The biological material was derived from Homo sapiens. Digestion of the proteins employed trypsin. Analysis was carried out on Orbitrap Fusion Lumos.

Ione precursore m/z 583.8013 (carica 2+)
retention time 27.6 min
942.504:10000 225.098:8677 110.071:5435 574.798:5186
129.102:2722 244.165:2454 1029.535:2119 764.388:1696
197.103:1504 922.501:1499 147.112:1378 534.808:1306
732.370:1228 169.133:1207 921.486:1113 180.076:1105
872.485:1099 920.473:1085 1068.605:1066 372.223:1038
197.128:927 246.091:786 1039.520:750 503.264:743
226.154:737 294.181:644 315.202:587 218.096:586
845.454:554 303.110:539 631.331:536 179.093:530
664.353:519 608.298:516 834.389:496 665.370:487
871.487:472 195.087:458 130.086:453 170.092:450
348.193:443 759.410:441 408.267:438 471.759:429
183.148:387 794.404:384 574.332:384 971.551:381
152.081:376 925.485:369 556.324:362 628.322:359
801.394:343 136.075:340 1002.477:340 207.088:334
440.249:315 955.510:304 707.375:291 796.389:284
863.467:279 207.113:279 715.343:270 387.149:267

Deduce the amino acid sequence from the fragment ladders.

The precursor m/z of 583.8013 at charge 2+ translates to a neutral mass of 1165.588 Da.

y series, C-terminal residue first, counted from water plus a proton (19.018):
y1 147.112: +128.094 = K
y3 315.202: +168.090 = a gap that could be A + P
y4 372.223: +57.021 = G
y5 503.264: +131.041 = M
y7 732.370: +229.106 = a gap that could be Q + T
y8 845.454: +113.084 = L/I
y9 942.504: +97.050 = P
y10 1029.535: +87.031 = S
End of the y ladder to MH+: 137.06 = H

Sequence with mass gaps: HSPL(229.106 Da)MG(168.090 Da)K. L = Leu or Ile.

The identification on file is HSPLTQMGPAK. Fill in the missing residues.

The gap of 229.106 is TQ, calculated 229.106.
The gap of 168.090 is PA, calculated 168.090.
Total: 1165.591 Da calculated, 1165.588 Da from the precursor.

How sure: 98%
Fragment ions: 110.071 (immonium H), 129.102 (y1-H2O), 130.086 (y1-NH3), 147.112 (y1), 197.103 (a2), 207.088 (b2-H2O), 225.098 (b2), 315.202 (y3), 372.223 (y4), 440.249 (int PLTQ), 471.759 (y9 2+), 503.264 (y5), 574.798 (p-H2O 2+), 715.343 (y7-NH3), 732.370 (y7), 834.389 (b8-H2O), 845.454 (y8), 925.485 (y9-NH3), 942.504 (y9), 1002.477 (b10-H2O), 1029.535 (y10)